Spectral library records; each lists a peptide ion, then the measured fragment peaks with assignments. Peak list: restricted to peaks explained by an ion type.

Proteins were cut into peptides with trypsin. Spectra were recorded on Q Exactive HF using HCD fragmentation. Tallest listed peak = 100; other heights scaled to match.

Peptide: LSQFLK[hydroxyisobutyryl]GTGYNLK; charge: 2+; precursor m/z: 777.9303
183.1128	4.5 (b2-H2O)
201.1232	4.5 (b2)
216.0977	8.9 (internal-SQ)
233.1640	4.0 (internal-FL-CO)
248.1389	4.1 (internal-QF-CO)
260.1968	9.5 (y2)
261.1588	4.6 (internal-FL)
276.1346	4.5 (internal-QF)
311.1709	17.2 (b3-H2O)
329.1821	14.8 (b3)
357.2138	5.0 (y3-NH3)
363.1666	11.0 (internal-SQF)
374.2404	12.5 (y3)
448.2531	9.4 (a4)
458.2392	7.5 (b4-H2O)
475.2913	5.0 (internal-FLK[hydroxyisobutyryl])
476.2498	19.8 (b4)
520.2773	6.2 (y4-NH3)
537.3024	4.3 (y4)
561.3403	6.8 (a5)
571.3257	4.6 (b5-H2O)
589.3358	5.9 (b5)
594.3259	15.9 (y5)
668.8665	6.4 (y11-H2O++)
695.3741	11.5 (y6)
734.3828	5.9 (y7-H2O)
735.3700	4.9 (y7-NH3)
752.3937	100.0 (y7)
948.5101	4.2 (y8-H2O)
966.5258	63.7 (y8)
1062.5756	5.7 (y9-NH3)
1079.6085	40.6 (y9)
1226.6782	38.0 (y10)
Estimated confidence: 90%

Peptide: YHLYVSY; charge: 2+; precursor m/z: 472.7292
159.1126	1.8 (internal-VS-CO)
182.0812	100.0 (y1)
187.1075	2.6 (internal-VS)
223.1553	4.2 (internal-HL-CO)
249.1595	3.5 (internal-LY-CO)
251.1026	11.6 (y2-H2O)
251.1504	11.3 (internal-HL)
269.1131	50.3 (y2)
273.1344	6.8 (a2)
277.1542	5.5 (internal-LY)
301.1295	61.0 (b2)
350.1708	2.4 (y3-H2O)
382.1924	1.6 (b6++)
396.2028	6.2 (b3-H2O)
414.2135	69.3 (b3)
513.2816	8.3 (internal-HLYV)
549.2819	8.5 (a4)
577.2768	28.4 (b4)
648.3522	9.0 (a5)
676.3447	17.0 (b5)
735.3803	2.8 (a6)
745.3684	7.9 (b6-H2O)
763.3762	9.3 (b6)
Estimated confidence: 95%